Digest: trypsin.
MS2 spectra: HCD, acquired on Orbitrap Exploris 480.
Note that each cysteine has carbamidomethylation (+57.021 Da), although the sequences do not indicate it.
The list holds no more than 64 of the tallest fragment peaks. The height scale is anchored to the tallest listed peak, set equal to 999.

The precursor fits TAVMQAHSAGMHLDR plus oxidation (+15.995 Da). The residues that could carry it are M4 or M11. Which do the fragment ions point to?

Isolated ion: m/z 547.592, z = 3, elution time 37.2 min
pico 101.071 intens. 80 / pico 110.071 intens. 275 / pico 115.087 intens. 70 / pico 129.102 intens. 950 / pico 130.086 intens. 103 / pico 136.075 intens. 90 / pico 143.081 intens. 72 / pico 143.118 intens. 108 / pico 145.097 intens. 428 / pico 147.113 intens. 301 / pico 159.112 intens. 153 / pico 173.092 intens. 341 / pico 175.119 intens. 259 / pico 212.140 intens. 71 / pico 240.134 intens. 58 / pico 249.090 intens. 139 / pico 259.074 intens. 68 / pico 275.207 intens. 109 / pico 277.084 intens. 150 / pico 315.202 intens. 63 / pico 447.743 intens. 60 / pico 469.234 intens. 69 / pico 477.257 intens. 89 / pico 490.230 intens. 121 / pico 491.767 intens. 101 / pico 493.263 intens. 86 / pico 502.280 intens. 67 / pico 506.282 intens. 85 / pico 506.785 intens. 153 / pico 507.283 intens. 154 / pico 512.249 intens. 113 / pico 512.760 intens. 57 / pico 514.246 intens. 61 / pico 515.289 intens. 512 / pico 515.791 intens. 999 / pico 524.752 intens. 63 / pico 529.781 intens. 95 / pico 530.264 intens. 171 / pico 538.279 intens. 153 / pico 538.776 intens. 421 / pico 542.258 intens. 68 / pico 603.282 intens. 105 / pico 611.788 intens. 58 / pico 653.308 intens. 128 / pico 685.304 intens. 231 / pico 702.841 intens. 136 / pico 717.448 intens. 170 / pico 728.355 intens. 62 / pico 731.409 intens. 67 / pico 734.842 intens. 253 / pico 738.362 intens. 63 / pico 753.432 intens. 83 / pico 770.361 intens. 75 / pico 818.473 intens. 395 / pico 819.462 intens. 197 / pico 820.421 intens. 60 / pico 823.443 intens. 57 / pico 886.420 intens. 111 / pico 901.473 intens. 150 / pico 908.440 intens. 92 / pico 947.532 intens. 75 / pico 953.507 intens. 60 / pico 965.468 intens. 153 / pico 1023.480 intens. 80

The ion evidence from y6+ at 728.355, y8+ at 886.420 and y9+ at 1023.480 matches a modified M4 and not a modification on M11. It sits on M4: TAVM[+15.9949]QAHSAGMHLDR.

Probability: 99%
Peaks accounted for:
145.10 a2+
173.09 b2+
110.07 imm H
175.12 y1+
734.84 y13++
685.30 y12++
702.84 y13-CH4SO++
653.31 y12-CH4SO++
490.23 y13+++
886.42 y8+
603.28 y11-NH3++
101.07 imm Q
1023.48 y9+
770.36 y14++
738.36 y14-CH4SO++
728.36 y6+
611.79 y11++